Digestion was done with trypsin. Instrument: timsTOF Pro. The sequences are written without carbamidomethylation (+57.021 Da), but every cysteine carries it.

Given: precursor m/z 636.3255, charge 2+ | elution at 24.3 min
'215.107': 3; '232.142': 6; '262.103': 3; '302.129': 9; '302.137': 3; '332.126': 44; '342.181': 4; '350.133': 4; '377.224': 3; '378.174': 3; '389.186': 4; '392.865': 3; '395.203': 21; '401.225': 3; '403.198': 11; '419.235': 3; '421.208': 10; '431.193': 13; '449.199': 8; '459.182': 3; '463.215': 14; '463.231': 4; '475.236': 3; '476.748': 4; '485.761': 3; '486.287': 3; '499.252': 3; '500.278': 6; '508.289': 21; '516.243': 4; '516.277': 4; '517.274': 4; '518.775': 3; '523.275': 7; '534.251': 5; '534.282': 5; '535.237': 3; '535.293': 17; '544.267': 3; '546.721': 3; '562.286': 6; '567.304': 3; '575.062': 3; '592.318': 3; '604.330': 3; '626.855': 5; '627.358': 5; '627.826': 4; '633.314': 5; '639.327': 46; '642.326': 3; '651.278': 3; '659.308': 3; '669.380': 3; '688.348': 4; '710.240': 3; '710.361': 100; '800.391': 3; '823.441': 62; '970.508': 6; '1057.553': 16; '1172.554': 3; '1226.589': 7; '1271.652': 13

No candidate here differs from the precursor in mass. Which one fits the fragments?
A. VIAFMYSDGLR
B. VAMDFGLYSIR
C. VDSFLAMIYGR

C, which is VDSFLAMIYGR. How many b and y ions does each candidate match? 1 for A, 3 for B and 15 for C.

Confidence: 99%
Matched peaks:
215.11,b2
232.14,y2
302.14,b3
332.13,internal DSF-H2O
350.13,internal DSF
378.17,y3-NH3
395.20,y3
421.21,a4
431.19,b4-H2O
449.20,b4
463.22,internal DSFL
485.76,y8^2
508.29,y4
544.27,b5-H2O
562.29,b5
633.31,b6
639.33,y5
710.36,y6
823.44,y7
970.51,y8
1057.55,y9
1172.55,y10